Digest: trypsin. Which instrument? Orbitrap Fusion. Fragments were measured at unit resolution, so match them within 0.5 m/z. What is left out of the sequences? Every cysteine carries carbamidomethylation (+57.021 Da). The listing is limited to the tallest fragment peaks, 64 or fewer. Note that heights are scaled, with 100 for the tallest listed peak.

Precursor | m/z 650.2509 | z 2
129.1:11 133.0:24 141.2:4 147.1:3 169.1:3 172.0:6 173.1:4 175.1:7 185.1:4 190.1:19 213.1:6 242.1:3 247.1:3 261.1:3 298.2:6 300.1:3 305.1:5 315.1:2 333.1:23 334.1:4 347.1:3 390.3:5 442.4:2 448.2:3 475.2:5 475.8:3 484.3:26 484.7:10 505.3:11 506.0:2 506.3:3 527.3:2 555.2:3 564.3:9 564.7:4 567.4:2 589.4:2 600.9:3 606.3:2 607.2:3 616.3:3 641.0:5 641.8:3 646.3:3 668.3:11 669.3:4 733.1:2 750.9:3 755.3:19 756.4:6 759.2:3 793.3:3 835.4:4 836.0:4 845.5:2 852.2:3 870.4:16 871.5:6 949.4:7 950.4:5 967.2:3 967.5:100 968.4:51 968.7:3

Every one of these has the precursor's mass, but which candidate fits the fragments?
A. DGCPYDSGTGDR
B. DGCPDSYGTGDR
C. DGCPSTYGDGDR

(B)
Ion types: b and y; matched: 11 for A, 13 for B and 8 for C.

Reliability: almost certain
Assignments:
m/z 175.1: y1+
m/z 305.1: a3+
m/z 315.1: b3-H2O+
m/z 333.1: b3+
m/z 347.1: y3+
m/z 448.2: y4+
m/z 484.3: y9++
m/z 505.3: y5+
m/z 564.3: y10++
m/z 668.3: y6+
m/z 669.3: y6+ isotope
m/z 755.3: y7+
m/z 756.4: y7+ isotope
m/z 852.2: b8+
m/z 870.4: y8+
m/z 871.5: y8+ isotope
m/z 949.4: y9-H2O+
m/z 967.5: y9+
m/z 968.4: y9+ isotope